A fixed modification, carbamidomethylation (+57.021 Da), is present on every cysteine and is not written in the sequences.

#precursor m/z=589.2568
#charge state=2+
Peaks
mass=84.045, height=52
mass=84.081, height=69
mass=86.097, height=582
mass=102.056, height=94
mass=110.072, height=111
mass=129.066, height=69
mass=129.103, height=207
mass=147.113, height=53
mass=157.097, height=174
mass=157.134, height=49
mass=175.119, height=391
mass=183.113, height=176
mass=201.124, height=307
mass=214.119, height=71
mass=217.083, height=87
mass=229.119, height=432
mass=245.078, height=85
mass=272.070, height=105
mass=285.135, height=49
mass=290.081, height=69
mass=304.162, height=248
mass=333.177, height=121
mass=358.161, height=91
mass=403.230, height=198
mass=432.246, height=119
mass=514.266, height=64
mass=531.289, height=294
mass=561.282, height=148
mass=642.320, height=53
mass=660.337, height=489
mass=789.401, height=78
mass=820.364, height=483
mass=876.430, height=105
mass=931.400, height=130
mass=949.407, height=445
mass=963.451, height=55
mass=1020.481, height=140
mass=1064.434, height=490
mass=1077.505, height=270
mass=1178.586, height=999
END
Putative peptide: LDECEQVER
Assignment confidence: 0.90
Mods: only the fixed ones
Precursor mass error: -7.7 ppm
Explained intensity: 63%
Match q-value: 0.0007
Taxon: Sordaria macrospora
Neutral mass: 1176.499 Da
Fragment assignments: y1 = 175.119 | y2 = 304.162 | y3 = 403.230 | y4 = 531.289 | y5 = 660.337 | y6 = 820.364 | y7 = 949.407 | y8 = 1064.434 | b2 = 229.119 | b3 = 358.161 | y4-NH3 = 514.266 | y5-H2O = 642.320 | y7-H2O = 931.400 | a2 = 201.124 | internal DE-CO = 217.083 | internal DE = 245.078 | internal EC-H2O = 272.070 | internal EC = 290.081 | Imm-E-H2O = 84.045 | Imm-L/I = 86.097 | Imm-E = 102.056

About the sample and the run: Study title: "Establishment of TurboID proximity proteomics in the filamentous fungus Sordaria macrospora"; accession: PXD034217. The analysed material came from Sordaria macrospora. Conditions of this sample: material: mycelium; medium: Sordaria Westergaard's medium with 50 nM biotin and 40 mg/L arginine; time: 4 days growth; treatment: biotin boost 10 µM, 30 min; extract: biotin affinity purification (Strep-Tactin). The protease used was trypsin. MS/MS acquired on Q Exactive HF. These are deconvoluted peaks, so an ion of higher charge, the precursor included, can appear at its 1+ m/z.